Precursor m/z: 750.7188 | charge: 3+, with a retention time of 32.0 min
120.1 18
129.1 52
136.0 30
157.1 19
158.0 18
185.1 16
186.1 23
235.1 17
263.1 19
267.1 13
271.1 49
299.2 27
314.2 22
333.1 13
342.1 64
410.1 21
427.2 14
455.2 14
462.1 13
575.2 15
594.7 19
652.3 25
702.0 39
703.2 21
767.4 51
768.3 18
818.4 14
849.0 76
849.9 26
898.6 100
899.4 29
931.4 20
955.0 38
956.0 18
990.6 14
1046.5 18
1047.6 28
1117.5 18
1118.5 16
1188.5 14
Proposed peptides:
1. GVNAIVYMVDAADLDKLEASR [99%]
Formula: C97H160N26O33S | Error: -0.7 ppm | Explained intensity: 74% | Observed mass: 2249.135 Da | Order not shown by the fragments: G1-V2, D15-K16, A19-R21
Fragment annotation: y3 (333.1), y4 (462.1), y5 (575.2), y7 (818.4), y8 (931.4), y9 (1046.5), y10 (1117.5), y11 (1188.5), y11++ (594.7), y12++ (652.3), y13++ (702.0), y14++ (767.4), y15++ (849.0), y16++ (898.6), y17++ (955.0), y18++ (990.6), y19++ (1047.6), b3 (271.1), b4 (342.1), b5 (455.2), a2 (129.1), a4 (314.2), a5 (427.2), b2 or y1-H2O (157.1), imm(Y) (136.0), y10 iso1 (1118.5)

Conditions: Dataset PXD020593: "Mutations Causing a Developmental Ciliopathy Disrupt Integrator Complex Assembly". Organisms in this study: Drosophila melanogaster and Homo sapiens. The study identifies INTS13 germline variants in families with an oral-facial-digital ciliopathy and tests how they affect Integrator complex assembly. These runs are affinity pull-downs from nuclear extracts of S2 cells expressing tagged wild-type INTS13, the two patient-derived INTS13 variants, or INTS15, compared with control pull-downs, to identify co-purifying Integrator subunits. Experimental condition: strain: S2. The protein sample was treated with trypsin for digestion. The mass spectrometer used for acquisition was Orbitrap Fusion. Fragment masses are of low resolution, good to about 0.5 m/z.